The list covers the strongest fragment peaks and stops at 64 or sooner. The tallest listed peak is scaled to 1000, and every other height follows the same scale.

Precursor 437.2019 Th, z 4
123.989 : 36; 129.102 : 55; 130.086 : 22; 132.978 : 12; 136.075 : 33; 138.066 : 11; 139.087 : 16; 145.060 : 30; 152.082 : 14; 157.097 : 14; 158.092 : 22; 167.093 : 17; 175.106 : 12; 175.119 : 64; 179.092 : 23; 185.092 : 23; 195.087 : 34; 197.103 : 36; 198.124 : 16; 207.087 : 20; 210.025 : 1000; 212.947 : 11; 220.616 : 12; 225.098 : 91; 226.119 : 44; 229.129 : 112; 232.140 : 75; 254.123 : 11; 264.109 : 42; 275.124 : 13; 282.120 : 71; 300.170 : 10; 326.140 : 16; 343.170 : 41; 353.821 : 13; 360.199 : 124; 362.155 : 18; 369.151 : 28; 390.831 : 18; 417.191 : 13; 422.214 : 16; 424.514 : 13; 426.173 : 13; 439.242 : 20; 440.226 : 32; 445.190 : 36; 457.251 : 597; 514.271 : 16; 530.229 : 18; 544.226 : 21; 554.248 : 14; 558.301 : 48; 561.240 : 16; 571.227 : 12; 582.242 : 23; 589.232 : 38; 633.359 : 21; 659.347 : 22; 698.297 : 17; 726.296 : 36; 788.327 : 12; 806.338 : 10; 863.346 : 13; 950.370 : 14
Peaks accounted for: 175.119 -> y1+, 232.140 -> y2+, 360.199 -> y3+, 457.251 -> y4+, 229.129 -> y4++, 558.301 -> y5+, 659.347 -> y6+, 145.060 -> b2+, 282.120 -> b3+, 369.151 -> b4+, 426.173 -> b5+, 589.232 -> b6+, 726.296 -> b7+, 863.346 -> b8+, 544.226 -> b10++, 158.092 -> y1-NH3+, 343.170 -> y3-NH3+, 439.242 -> y4-H2O+, 440.226 -> y4-NH3+, 220.616 -> y4-NH3++, 264.109 -> b3-H2O+, 571.227 -> b6-H2O+, 254.123 -> a3+, 561.240 -> a6+, 698.297 -> a7+, 167.093 -> GH-CO internal, 195.087 -> GH internal, 197.103 -> HS-CO internal, 198.124 -> PQ-CO internal, 207.087 -> HS-H2O internal, 225.098 -> HS internal, 226.119 -> PQ internal, 275.124 -> HH internal, 362.155 -> HHS internal, 136.075 -> imm(Y)
Potential peptides:
  SGHSGYHHSHTTPQGR (confidence 99%)
Mods: none
Chemical formula: C72H104N28O24
Matched intensity: 55%
Bond coverage: 13 of 15
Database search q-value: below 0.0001
Source protein: Filaggrin (FLG, P20930)
Protein's organism: Homo sapiens
Observed mass: 1744.778 Da

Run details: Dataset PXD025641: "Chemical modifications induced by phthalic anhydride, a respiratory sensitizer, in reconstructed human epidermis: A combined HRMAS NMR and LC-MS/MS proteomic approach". Sample organism: Homo sapiens. Experimental condition: material: reconstructed human epidermis; treatment: phthalic anhydride (13C). The sample was digested using trypsin. These spectra were measured on Q Exactive HF.